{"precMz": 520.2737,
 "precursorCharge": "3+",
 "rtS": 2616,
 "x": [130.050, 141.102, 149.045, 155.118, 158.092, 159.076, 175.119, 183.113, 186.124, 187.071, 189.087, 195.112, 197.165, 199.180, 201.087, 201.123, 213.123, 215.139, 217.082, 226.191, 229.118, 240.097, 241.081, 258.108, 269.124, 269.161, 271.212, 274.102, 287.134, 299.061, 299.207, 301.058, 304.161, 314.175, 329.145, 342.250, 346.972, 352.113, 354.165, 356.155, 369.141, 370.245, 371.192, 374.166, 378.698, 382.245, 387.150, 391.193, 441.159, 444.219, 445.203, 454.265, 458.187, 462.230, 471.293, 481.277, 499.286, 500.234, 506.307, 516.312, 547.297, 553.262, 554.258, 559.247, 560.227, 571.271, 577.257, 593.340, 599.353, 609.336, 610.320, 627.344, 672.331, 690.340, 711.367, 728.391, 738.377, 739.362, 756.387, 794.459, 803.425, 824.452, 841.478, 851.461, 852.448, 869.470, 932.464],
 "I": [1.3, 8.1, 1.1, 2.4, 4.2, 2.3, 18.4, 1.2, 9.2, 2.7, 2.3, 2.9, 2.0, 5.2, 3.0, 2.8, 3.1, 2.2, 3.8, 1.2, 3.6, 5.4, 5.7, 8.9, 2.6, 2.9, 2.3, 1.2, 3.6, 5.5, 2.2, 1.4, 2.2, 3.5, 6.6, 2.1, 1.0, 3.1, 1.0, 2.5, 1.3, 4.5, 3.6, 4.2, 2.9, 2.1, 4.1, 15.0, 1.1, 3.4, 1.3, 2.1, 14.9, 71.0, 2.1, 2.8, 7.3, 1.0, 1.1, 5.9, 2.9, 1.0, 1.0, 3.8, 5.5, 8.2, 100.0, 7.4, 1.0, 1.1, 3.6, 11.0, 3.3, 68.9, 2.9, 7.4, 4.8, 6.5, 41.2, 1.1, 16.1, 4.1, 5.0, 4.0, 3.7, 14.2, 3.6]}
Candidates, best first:
1. (cam)-KIAEQELLDASER (confidence 85%)
Mods: carbamidomethylation on the N-terminus
Formula: C65H111N19O25
Mass error: -0.4 ppm
Bonds covered: 12 of 12
Measured neutral mass: 1557.799 Da
Annotation:
  175.119 y1
  304.161 y2
  391.193 y3
  462.230 y4
  577.257 y5
  690.340 y6
  803.425 y7
  932.464 y8
  186.124 b1
  299.207 b2
  370.245 b3
  499.286 b4
  627.344 b5
  314.175 b5(2+)
  756.387 b6
  378.698 b6(2+)
  869.470 b7
  158.092 y1-NH3
  287.134 y2-NH3
  374.166 y3-NH3
  444.219 y4-H2O
  445.203 y4-NH3
  559.247 y5-H2O
  560.227 y5-NH3
  672.331 y6-H2O
  141.102 b2-H2O(2+)
  481.277 b4-H2O
  609.336 b5-H2O
  610.320 b5-NH3
  738.377 b6-H2O
  739.362 b6-NH3
  851.461 b7-H2O
  852.448 b7-NH3
  271.212 a2
  342.250 a3
  471.293 a4
  599.353 a5
  728.391 a6
  841.478 a7
  159.076 int(AS)
  187.071 int(DA)
  189.087 int(SE-CO)
  201.087 int(AE)
  201.123 int(LD-CO)
  217.082 int(SE)
  229.118 int(LD)
  240.097 int(EQ-H2O)
  258.108 int(EQ)
  274.102 int(DAS)
  329.145 int(AEQ)
  369.141 int(EQE-H2O)
  371.192 int(QEL)
  387.150 int(EQE)
  458.187 int(AEQE)
  500.234 int(EQEL)

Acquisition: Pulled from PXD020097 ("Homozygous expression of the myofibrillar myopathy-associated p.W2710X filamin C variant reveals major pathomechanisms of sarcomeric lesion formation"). The sample is from Mus musculus. Recorded for this sample: material: soleus muscle fiber sarcoplasm, laser-microdissected; extract: tryptic digest. Digestion: trypsin. Which instrument? Q Exactive.